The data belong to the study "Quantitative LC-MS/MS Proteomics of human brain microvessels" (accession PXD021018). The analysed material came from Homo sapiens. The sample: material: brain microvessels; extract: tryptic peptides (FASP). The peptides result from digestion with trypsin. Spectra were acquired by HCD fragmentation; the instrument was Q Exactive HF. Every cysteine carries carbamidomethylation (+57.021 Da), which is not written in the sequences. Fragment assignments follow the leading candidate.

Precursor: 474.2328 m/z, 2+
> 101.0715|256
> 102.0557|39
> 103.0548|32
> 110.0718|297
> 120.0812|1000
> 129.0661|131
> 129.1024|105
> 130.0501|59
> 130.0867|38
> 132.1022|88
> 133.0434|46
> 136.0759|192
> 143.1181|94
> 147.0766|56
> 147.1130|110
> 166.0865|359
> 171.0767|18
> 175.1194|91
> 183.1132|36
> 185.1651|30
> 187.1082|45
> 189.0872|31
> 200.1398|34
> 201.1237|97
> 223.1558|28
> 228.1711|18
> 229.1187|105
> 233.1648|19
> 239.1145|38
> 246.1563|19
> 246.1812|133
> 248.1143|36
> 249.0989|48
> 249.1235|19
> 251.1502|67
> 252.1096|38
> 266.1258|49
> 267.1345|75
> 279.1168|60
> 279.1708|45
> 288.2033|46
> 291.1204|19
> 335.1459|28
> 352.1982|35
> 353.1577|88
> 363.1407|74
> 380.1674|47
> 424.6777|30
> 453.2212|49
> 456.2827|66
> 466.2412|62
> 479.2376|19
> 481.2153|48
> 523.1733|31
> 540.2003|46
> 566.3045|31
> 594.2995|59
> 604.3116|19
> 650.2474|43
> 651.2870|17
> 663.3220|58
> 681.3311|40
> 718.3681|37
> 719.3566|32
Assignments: [(101.0715, "a2"), (110.0718, "Imm-H"), (120.0812, "Imm-F"), (129.0661, "b2"), (166.0865, "y1"), (171.0767, "internal-ST-H2O"), (183.1132, "internal-LS-H2O"), (189.0872, "internal-ST"), (201.1237, "internal-LS"), (223.1558, "internal-HL-CO"), (239.1145, "internal-TH"), (249.1235, "y2-H2O"), (251.1502, "internal-HL"), (267.1345, "y2"), (335.1459, "internal-NTH-H2O"), (352.1982, "internal-THL"), (353.1577, "internal-NTH"), (453.2212, "a5"), (466.2412, "internal-NTHL"), (481.2153, "b5"), (566.3045, "a6"), (594.2995, "b6"), (604.3116, "y5"), (663.3220, "b7-H2O"), (681.3311, "b7")]
Matches:
  GANTHLSTF, 99%
Modifications: none
Chemical formula: C41H62N12O14
Calculated mass: 946.4508 Da
Error: +0.2 ppm
Intensity explained: 58%
Cleavages seen: 6 of 8
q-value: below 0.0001
Organism: Homo sapiens
Cleavage: one end was not made by the enzyme
Residues the ladder does not order: G1-A2, N3-T4